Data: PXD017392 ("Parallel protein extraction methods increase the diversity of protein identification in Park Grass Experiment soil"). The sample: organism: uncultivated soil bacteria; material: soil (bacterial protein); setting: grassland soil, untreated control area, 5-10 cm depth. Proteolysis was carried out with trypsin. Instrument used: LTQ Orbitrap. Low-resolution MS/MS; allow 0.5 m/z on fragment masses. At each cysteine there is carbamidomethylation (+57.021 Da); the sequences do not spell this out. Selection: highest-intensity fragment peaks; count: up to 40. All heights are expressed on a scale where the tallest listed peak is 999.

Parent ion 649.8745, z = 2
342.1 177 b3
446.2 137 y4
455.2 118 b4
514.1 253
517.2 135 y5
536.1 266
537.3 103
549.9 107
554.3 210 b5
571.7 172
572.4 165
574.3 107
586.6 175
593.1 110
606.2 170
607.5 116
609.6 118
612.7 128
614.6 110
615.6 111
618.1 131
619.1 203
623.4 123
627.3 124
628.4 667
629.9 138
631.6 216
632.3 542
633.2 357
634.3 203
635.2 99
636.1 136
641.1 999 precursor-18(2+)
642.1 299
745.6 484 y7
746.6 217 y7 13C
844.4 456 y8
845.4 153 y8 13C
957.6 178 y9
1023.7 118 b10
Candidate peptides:
1. LDILVNNAGITR: 0.35
2. IDILVNNAGITR: 0.30
3. LDILVNNAGLTR: 0.30
Observed mass: 1297.734 Da